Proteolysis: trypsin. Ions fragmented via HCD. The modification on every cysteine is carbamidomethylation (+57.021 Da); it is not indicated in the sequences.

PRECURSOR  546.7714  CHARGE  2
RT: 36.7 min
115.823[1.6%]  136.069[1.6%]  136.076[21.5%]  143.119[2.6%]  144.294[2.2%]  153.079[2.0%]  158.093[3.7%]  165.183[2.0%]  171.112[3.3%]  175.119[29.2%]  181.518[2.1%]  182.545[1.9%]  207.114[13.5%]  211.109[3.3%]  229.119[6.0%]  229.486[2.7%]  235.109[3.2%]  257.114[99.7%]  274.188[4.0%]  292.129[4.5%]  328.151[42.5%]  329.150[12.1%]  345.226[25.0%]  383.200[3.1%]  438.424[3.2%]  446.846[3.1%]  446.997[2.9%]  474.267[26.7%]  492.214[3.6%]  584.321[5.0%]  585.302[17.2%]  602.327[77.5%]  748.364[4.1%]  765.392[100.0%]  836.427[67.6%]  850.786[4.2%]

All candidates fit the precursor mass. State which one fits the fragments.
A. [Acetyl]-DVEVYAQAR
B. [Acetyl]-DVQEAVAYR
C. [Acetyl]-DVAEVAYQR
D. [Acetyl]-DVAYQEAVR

D, namely [Acetyl]-DVAYQEAVR.

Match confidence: near certain
Identified fragments:
mz,ion
175.12,y1
274.19,y2
345.23,y3
474.27,y4
602.33,y5
765.39,y6
383.20,y6++
836.43,y7
257.11,b2
328.15,b3
158.09,y1-NH3
584.32,y5-H2O
585.30,y5-NH3
748.36,y6-NH3
229.12,a2
143.12,int VA-CO
171.11,int VA
207.11,int AY-CO
235.11,int AY
292.13,int YQ
492.21,int AYQE
136.08,immonium Y